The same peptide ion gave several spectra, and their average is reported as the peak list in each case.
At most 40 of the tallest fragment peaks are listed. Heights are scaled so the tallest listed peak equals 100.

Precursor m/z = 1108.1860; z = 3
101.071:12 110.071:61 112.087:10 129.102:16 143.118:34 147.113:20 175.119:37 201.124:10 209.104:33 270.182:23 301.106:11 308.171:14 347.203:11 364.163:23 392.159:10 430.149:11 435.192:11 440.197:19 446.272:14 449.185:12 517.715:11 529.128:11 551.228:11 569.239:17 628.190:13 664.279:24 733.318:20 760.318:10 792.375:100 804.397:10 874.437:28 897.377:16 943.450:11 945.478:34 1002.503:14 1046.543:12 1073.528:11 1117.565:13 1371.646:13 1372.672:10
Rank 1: M(ox)CLVM(ox)EQMGLVVEAHHHEVATAGQNEVATR
How sure: doubtful, 20%
Competing matches: MCLVM(ox)EQM(ox)GLVVEAHHHEVATAGQNEVATR - doubtful, 20%; M(ox)CLVMEQM(ox)GLVVEAHHHEVATAGQNEVATR - doubtful, 15%; something else - tentative, 45%
The doubt is over which residue is modified.
Labelled peaks for the first candidate:
* 110.071 = immonium H
* 175.119 = y1+
* 945.478 = y9+
* 874.437 = y8+
* 270.182 = int(GLV)
* 446.272 = y4+
* 1117.565 = y11+
* 101.071 = immonium Q
* 347.203 = y3+
* 112.087 = immonium R-NH3

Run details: The sample analysed here came from Escherichia coli. Method used for fragmentation: HCD.